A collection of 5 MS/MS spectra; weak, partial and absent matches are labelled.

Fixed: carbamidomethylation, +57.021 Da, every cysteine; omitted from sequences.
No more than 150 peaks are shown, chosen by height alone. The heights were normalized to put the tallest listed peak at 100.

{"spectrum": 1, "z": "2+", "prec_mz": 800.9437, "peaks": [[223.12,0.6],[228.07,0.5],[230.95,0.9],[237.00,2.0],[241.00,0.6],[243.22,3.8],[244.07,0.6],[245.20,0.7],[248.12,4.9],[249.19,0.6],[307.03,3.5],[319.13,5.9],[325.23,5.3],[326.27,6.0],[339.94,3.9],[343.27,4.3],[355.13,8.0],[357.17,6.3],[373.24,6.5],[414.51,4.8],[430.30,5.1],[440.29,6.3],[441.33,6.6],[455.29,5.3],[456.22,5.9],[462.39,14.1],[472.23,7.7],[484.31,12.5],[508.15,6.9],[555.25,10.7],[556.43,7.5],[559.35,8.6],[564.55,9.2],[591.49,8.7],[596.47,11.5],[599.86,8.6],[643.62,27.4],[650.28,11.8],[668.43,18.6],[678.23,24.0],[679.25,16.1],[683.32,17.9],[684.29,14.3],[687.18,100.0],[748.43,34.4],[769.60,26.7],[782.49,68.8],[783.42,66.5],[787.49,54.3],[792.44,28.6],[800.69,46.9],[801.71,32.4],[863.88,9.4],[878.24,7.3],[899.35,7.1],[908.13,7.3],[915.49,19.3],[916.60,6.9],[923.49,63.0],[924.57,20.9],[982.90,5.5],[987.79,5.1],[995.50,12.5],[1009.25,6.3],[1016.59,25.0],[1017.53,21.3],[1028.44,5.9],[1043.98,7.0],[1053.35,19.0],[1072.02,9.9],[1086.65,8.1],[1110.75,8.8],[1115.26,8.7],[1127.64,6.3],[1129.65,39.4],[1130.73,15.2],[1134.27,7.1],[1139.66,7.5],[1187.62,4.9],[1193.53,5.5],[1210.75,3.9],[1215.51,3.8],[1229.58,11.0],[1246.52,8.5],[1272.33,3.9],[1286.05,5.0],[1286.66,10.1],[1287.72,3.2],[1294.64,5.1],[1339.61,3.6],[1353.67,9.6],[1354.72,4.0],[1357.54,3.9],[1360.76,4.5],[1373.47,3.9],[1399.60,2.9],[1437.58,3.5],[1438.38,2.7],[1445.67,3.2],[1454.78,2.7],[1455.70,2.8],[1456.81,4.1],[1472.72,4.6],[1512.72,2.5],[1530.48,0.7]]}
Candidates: not identified
Neutral mass: 1599.873 Da

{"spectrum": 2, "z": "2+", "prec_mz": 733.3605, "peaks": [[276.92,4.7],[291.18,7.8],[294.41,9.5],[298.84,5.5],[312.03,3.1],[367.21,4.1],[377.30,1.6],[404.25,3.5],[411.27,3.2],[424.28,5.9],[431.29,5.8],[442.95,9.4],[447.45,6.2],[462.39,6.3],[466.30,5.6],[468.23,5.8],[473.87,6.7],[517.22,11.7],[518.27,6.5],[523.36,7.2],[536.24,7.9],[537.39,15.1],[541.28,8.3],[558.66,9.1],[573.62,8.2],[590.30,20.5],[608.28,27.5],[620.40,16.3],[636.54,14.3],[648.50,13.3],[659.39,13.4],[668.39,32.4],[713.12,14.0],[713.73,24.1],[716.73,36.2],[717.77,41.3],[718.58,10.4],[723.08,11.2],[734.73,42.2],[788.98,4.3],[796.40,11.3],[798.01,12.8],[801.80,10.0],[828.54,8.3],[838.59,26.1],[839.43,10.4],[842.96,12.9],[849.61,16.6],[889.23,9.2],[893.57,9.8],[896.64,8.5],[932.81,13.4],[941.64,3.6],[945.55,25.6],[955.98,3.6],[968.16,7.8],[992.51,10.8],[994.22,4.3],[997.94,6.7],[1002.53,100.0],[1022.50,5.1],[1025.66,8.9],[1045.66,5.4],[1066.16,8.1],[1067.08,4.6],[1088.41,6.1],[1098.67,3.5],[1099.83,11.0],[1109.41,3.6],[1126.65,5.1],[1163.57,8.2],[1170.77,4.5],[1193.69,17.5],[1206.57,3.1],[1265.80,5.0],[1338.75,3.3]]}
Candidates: unknown
Neutral mass: 1464.706 Da

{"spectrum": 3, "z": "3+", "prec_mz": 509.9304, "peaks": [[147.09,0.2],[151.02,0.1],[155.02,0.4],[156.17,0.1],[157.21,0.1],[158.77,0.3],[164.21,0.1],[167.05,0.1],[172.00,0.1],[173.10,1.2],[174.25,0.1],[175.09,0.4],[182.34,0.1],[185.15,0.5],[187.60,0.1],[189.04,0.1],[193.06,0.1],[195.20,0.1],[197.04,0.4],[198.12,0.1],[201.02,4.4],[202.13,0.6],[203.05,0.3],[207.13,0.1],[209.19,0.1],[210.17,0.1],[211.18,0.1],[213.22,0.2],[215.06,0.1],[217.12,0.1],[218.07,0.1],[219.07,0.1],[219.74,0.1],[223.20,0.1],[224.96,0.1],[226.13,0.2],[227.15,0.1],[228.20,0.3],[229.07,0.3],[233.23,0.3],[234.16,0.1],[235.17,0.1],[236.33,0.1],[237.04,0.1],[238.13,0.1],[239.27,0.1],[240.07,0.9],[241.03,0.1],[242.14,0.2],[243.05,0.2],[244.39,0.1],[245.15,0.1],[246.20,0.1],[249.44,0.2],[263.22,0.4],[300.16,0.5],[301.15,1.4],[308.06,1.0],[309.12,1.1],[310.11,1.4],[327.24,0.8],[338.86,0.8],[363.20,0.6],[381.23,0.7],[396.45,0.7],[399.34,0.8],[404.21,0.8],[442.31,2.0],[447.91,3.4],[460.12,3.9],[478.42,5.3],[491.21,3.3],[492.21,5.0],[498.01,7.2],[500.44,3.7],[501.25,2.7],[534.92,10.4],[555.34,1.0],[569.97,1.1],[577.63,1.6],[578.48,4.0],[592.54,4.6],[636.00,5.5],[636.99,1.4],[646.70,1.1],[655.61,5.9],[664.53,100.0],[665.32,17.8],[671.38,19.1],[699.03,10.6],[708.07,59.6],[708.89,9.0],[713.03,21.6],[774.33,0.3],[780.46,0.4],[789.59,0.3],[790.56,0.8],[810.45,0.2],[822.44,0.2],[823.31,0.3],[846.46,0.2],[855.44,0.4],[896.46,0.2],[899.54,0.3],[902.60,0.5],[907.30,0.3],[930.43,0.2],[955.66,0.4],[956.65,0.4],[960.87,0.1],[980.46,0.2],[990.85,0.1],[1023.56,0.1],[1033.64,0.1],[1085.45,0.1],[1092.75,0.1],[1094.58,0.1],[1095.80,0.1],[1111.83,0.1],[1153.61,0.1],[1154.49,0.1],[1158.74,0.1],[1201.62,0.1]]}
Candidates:
1. LSGSDLGGHSSLLER: 98%
Chemical formula: C63H106N20O24; Matched intensity: 60%; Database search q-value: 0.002; From protein: Pericentrin (PCNT, O95613); Neutral mass: 1526.769 Da
Ions assigned:
201.02: b2
442.31: b5-H2O
460.12: b5
478.42: y9 2+
534.92: y10 2+
592.54: y11 2+
636.00: y12 2+
664.53: y13 2+
699.03: y14-H2O 2+
708.07: y14 2+

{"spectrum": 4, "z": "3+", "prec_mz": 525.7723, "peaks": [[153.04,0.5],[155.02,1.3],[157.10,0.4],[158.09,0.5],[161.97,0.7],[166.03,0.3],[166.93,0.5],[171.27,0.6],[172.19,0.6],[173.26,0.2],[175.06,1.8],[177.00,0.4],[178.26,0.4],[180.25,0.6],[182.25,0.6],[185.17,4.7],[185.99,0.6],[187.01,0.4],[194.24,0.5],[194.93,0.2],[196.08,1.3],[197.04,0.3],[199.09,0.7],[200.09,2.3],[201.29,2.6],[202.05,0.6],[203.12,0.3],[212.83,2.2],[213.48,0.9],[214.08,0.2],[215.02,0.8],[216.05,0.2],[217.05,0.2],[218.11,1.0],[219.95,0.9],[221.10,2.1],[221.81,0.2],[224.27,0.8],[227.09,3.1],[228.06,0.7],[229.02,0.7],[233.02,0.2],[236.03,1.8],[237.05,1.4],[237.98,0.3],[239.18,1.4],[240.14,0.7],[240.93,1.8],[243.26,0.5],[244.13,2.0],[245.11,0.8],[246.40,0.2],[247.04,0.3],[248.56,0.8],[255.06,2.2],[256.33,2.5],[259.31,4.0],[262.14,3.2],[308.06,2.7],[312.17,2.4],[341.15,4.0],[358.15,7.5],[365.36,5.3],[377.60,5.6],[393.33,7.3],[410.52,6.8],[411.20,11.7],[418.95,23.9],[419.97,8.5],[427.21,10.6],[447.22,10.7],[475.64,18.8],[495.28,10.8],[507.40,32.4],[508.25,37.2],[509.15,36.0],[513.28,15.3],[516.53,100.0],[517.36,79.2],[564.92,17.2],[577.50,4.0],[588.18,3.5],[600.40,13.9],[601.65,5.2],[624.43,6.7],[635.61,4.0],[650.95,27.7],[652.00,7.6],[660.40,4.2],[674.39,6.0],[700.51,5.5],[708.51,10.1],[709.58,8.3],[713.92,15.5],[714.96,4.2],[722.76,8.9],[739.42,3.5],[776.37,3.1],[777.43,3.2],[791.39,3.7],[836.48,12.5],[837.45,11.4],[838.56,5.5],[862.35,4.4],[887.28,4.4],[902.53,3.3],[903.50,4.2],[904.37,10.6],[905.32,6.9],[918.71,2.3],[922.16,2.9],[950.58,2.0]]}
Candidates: unknown
Neutral mass: 1574.295 Da

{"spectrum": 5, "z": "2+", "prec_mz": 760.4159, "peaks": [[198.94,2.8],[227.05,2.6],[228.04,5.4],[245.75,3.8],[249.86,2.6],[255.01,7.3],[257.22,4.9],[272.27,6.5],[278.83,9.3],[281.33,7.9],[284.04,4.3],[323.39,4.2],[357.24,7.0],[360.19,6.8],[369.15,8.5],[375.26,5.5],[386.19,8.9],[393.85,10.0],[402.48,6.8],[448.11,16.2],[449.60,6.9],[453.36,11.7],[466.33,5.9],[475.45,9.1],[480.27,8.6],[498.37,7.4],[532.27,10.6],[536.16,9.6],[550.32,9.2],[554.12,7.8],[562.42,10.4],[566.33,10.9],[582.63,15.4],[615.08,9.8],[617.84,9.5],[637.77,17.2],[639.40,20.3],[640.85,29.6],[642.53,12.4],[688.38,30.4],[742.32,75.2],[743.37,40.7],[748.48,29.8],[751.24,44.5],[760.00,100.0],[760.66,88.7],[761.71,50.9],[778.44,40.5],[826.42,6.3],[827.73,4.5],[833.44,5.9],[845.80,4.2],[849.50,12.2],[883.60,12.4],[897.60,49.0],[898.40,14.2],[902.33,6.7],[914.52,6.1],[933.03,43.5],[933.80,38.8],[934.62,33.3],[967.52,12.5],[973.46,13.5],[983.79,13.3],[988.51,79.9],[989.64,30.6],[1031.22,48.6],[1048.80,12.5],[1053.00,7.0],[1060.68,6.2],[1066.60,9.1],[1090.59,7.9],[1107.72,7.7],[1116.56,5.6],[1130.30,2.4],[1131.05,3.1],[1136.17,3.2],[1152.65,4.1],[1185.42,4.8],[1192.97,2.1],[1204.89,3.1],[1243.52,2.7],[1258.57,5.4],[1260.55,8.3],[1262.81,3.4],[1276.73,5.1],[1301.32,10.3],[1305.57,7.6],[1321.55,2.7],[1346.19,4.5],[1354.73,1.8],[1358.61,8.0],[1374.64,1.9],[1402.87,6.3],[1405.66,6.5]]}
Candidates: none found
Neutral mass: 1518.817 Da

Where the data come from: Organism: Homo sapiens. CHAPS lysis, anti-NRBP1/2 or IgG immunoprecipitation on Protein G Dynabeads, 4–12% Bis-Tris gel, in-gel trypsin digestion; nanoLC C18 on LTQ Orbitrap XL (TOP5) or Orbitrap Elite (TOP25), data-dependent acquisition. Proteins were digested with trypsin. Fragment masses are of low resolution, good to about 0.5 m/z.